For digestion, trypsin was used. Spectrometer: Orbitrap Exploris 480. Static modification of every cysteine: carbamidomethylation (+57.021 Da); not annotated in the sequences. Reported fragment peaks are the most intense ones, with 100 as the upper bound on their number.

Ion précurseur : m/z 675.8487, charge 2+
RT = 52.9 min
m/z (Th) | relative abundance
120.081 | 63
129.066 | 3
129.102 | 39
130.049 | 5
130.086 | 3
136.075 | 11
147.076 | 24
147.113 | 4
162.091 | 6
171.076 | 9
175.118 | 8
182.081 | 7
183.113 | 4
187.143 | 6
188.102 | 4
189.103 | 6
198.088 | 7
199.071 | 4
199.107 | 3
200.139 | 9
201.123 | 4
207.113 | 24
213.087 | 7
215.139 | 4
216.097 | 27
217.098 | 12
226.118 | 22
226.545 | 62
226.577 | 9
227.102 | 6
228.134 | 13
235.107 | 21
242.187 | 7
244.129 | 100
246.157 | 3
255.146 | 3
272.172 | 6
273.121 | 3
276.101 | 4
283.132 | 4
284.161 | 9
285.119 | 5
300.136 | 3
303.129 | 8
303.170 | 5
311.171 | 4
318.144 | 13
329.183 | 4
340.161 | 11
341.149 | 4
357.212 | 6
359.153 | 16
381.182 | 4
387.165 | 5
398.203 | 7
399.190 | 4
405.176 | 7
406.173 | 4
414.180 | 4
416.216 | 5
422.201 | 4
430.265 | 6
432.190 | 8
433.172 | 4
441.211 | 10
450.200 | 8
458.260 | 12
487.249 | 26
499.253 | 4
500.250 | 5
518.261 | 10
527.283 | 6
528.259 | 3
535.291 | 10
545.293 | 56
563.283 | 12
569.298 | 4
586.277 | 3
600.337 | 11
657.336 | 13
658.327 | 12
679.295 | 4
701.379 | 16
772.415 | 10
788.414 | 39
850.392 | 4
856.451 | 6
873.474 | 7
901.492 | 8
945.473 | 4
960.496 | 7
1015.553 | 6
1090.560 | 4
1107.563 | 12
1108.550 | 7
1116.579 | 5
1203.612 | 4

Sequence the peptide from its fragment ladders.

Precursor m/z = 675.8487, charge = 2+, neutral mass = 1349.683 Da.

y ions in order from the C-terminus, measured from water plus a proton (19.018):
y1 147.076: +128.058 = Q
y2 244.129: +97.053 = P
y3 359.153: +115.024 = D
y4 487.249: +128.096 = K
y5 600.337: +113.088 = L/I
y6 701.379: +101.042 = T
y7 788.414: +87.035 = S
y8 901.492: +113.078 = L/I
y9 1015.553: +114.061 = N
Spacing between the final y ion and MH+: 335.14 = residues not identified by this step

In the b series, reading runs from the N-terminus and begins at a proton (1.007):
b2 235.107: +234.100 = maybe A + Y, or F + S, or H + P; order not shown
b4 450.200: +215.093 = maybe N + T, or Q + S; order not shown
b5 563.283: +113.083 = L/I
b 1107.563: +544.280 = residues not identified by this step
Interval from the last b ion to the full peptide (MH+ less H2O): 225.12 = maybe P + Q; order not shown

Given the precursor mass, the b ion at 235.107 and the y ion at 1015.553 break bonds that are 101.04 apart: T

Result: <234.100>TNLSTLKDPQ, incomplete where a mass is shown. I and L are not distinguished.

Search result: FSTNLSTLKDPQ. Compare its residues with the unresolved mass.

234.100 Da is FS, whose residues add up to 234.100.
Peptide mass: 1349.683 Da (calculated).

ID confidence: high
Peaks accounted for:
147.076 y1
244.129 y2
359.153 y3
487.249 y4
600.337 y5
701.379 y6
788.414 y7
901.492 y8
1015.553 y9
1116.579 y10
1203.612 y11
235.107 b2
450.200 b4
563.283 b5
1107.563 b10
129.066 y1-H2O
130.049 y1-NH3
226.118 y2-H2O
227.102 y2-NH3
341.149 y3-H2O
217.098 b2-H2O
318.144 b3-H2O
432.190 b4-H2O
433.172 b4-NH3
1090.560 b10-NH3
545.293 b10-H2O++
207.113 a2
422.201 a4
183.113 int(LS-H2O)
187.143 int(TL-CO)
188.102 int(TN-CO)
198.088 int(TN-H2O)
200.139 int(NL-CO)
201.123 int(LS)
213.087 int(DP)
215.139 int(TL)
216.097 int(TN)
228.134 int(NL)
242.187 int(LK)
285.119 int(STN-H2O)
303.129 int(STN)
311.171 int(TNL-H2O)
329.183 int(TNL)
357.212 int(LKD)
416.216 int(STNL)
430.265 int(STLK)
458.260 int(TLKD)
120.081 F immonium